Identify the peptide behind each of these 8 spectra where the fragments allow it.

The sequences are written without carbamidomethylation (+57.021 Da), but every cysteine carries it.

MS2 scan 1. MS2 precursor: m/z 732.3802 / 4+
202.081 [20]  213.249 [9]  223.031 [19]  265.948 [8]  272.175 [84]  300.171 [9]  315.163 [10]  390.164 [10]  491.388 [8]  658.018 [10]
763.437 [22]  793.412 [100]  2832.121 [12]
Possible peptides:
- WLSNIIADFNRLVDLYAEPEYKEK [60%]
- something unlisted [40%]
Precursor neutral mass: 2925.492 Da
Assignments:
793.412 y6+
272.175 a2+
202.081 internal SN
390.164 internal PEY
300.171 b2+

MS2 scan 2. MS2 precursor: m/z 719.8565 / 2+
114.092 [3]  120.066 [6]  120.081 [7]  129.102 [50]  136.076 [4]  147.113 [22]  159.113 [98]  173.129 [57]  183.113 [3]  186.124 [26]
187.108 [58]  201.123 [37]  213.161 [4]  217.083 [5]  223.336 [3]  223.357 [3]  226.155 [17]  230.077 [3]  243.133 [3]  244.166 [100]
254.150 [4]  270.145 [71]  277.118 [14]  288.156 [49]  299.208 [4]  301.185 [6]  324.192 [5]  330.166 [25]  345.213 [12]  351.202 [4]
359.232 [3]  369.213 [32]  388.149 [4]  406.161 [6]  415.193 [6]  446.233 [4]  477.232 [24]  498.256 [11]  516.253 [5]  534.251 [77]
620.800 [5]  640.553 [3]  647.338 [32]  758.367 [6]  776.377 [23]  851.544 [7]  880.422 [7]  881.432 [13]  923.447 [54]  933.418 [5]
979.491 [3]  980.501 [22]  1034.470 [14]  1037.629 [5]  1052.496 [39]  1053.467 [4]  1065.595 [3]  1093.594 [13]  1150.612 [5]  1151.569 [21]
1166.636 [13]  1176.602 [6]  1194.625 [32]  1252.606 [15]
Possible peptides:
- SVTVEFELGKGGDT [99%]
Mass error: -0.2 ppm
Share of listed intensity explained: 67%
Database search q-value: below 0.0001
Precursor neutral mass: 1437.698 Da
Assignments:
159.113 a2+
534.251 y6+
270.145 b3-H2O+
187.108 b2+
173.129 internal VT-CO
923.447 y9+
288.156 b3+
1052.496 y10+
201.123 internal VT
369.213 b4-H2O+
647.338 y7+
186.124 internal GK
330.166 internal TVE
477.232 y5+
776.377 y8+
1151.569 y11+
1252.606 y12+
277.118 internal EF
1034.470 y10-H2O+
498.256 b5-H2O+
120.081 imm(F)
120.066 y1+
758.367 y8-H2O+
406.161 internal EFE
217.083 y2-H2O+
299.208 internal LGK
388.149 internal EFE-H2O
183.113 internal VT-H2O
243.133 internal EL
230.077 internal GGD

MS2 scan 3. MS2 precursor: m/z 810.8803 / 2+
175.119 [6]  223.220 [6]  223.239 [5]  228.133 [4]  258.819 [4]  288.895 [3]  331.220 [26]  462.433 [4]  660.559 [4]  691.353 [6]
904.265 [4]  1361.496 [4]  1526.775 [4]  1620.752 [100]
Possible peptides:
- LNEWGAFENNDRR [90%]
Mass error: +1.2 ppm
Share of listed intensity explained: 75%
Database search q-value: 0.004
Precursor neutral mass: 1619.746 Da
Assignments:
1620.752 prec+
331.220 y2+
175.119 y1+
228.133 b2+

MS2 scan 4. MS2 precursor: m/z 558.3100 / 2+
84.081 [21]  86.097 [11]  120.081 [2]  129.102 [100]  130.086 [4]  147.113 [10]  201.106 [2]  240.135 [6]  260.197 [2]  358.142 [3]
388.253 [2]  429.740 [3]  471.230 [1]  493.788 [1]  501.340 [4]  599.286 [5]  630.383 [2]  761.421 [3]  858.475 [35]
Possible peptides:
- KEAIMPALDK [60%]
- something unlisted [40%]
Precursor neutral mass: 1114.605 Da
Assignments:
129.102 y1-H2O+
858.475 y8+
84.081 imm(K-NH3)
86.097 imm(L/I)
147.113 y1+
240.135 b2-H2O+
130.086 y1-NH3+
429.740 y8++

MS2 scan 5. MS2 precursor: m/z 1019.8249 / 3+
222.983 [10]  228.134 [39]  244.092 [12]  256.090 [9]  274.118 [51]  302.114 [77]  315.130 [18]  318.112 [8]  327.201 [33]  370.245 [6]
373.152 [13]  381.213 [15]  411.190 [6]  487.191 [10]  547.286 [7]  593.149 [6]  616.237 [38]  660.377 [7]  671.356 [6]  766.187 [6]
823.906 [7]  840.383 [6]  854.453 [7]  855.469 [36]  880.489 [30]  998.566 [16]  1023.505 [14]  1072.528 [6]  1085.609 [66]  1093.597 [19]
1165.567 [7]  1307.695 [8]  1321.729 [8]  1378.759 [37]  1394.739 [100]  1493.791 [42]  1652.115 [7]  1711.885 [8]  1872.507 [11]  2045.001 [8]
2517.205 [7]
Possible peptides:
- DWANELANVYADMAVSDVNVSGNKISFK [90%]
Mass error: -0.7 ppm
Share of listed intensity explained: 55%
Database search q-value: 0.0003
Precursor neutral mass: 3056.453 Da
Assignments:
1394.739 y13+
302.114 b2+
274.118 a2+
1493.791 y14+
616.237 b5+
880.489 y8+
1093.597 y10+
315.130 internal ANE
381.213 y3+
373.152 b3+
244.092 internal NE
487.191 b4+
1307.695 y12+
2045.001 y19+
318.112 internal ADM
1072.528 y20++

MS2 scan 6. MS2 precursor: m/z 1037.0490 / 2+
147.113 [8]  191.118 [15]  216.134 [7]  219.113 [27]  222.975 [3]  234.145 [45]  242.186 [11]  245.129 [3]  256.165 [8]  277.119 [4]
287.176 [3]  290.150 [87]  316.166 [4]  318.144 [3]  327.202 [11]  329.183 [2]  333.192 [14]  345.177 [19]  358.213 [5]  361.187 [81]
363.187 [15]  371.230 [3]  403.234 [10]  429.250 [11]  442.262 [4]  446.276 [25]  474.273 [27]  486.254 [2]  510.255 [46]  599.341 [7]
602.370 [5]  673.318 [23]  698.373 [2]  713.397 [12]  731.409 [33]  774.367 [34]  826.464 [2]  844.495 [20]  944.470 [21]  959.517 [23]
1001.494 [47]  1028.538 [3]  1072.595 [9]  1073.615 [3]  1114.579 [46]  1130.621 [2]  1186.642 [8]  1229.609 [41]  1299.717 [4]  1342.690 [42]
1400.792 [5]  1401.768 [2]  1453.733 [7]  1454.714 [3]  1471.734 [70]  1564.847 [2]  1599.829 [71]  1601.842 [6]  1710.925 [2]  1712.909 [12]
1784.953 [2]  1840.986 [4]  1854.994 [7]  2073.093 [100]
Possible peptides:
- AFAALKELDLGGITYFESK [99%]
Mass error: +0.2 ppm
Share of listed intensity explained: 94%
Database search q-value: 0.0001
Precursor neutral mass: 2072.083 Da
Assignments:
2073.093 prec+
290.150 b3+
361.187 b4+
1599.829 y14+
1471.734 y13+
1001.494 y9+
1114.579 y10+
510.255 y4+
234.145 y2+
1342.690 y12+
1229.609 y11+
774.367 y6+
731.409 b7+
219.113 b2+
474.273 b5+
446.276 a5+
673.318 y5+
959.517 b9+
944.470 y8+
844.495 b8+
345.177 y3-H2O+
191.118 a2+
363.187 y3+
333.192 a4+
1712.909 y15+
713.397 b7-H2O+
242.186 internal LK
403.234 internal FAAL
1072.595 b10+
147.113 y1+
1186.642 b12+
256.165 internal AAL
216.134 y2-H2O+
1453.733 y13-H2O+
1854.994 y17+
602.370 b6+
1400.792 b14+
442.262 internal ALKE
1299.717 b13+
277.119 internal FE
1028.538 prec-NH3++
371.230 internal LKE
1454.714 y13-NH3+
1710.925 b16+
486.254 internal KELD
329.183 internal GGIT

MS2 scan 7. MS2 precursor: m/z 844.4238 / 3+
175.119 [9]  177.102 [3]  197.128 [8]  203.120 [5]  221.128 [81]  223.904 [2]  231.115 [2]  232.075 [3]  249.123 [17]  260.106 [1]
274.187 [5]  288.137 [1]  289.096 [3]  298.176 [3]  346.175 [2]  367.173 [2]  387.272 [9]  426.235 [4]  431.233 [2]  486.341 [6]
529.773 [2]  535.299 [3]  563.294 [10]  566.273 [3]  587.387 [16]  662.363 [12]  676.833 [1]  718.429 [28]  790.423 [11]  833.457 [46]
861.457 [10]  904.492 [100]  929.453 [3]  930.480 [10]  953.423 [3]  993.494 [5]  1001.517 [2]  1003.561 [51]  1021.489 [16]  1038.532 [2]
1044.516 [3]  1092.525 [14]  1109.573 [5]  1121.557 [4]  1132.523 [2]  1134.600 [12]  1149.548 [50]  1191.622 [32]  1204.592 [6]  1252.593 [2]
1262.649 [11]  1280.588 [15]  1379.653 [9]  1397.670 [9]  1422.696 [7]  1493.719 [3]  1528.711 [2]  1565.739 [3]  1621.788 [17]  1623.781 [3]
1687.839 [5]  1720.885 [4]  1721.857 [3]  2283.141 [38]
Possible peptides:
- TFPVTQHVGAACAGMVADMTVLVR [99%]
Mass error: +0.0 ppm
Share of listed intensity explained: 76%
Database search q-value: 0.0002
Precursor neutral mass: 2530.250 Da
Assignments:
904.492 y8+
221.128 a2+
1003.561 y9+
833.457 y7+
2283.141 y22+
1191.622 y11+
718.429 y6+
249.123 b2+
1621.788 y16+
587.387 y5+
662.363 internal PVTQHV
1134.600 y10+
1262.649 y12+
563.294 internal PVTQH
175.119 y1+
1379.653 b14-H2O+
1397.670 b14+
387.272 y3+
197.128 internal PV
1422.696 y13+
486.341 y4+
274.187 y2+
993.494 y19++
1109.573 b11+
426.235 internal PVTQ
929.453 y18++
1493.719 y14+
289.096 internal CAG
232.075 internal AC
298.176 internal PVT
1528.711 b15+
1038.532 b10+
367.173 internal TQH
231.115 b2-H2O+
346.175 b3+
1252.593 b12-NH3+
260.106 internal AGM
288.137 internal GMV

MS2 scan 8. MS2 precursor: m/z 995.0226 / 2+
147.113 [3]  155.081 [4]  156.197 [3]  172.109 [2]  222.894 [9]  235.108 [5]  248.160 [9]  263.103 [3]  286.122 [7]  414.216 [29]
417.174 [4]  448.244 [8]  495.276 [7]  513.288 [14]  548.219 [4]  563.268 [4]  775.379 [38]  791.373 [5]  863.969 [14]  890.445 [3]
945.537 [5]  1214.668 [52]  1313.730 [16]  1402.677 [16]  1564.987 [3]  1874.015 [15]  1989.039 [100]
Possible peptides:
- DFPGMKVPVKVEVDAETK [99%]
Mass error: +0.9 ppm
Share of listed intensity explained: 88%
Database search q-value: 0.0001
Precursor neutral mass: 1988.031 Da
Assignments:
1989.039 prec+
1214.668 y11+
775.379 b7+
414.216 internal PGMK
1313.730 y12+
1874.015 y17+
513.288 internal PGMKV
863.969 y16++
248.160 y2+
448.244 y4+
286.122 internal PGM
235.108 a2+
791.373 y7+
417.174 b4+
563.268 y5+
548.219 b5+
155.081 internal PG
890.445 y8+
147.113 y1+
263.103 b2+

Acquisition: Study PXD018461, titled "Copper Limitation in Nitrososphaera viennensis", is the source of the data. Sample organism: Nitrososphaera viennensis EN76. Biomass filtered, bead-beating lysis, TRIzol protein extraction, methanol/acetone wash, in-solution Lys-C/trypsin digestion, desalting; 0.5 µg peptides on EASY-Spray C18, label-free DDA HCD on Q Exactive Plus. The protease used was trypsin. Acquisition instrument: Q Exactive Plus. Note that fragments of known charge are reported as if singly charged.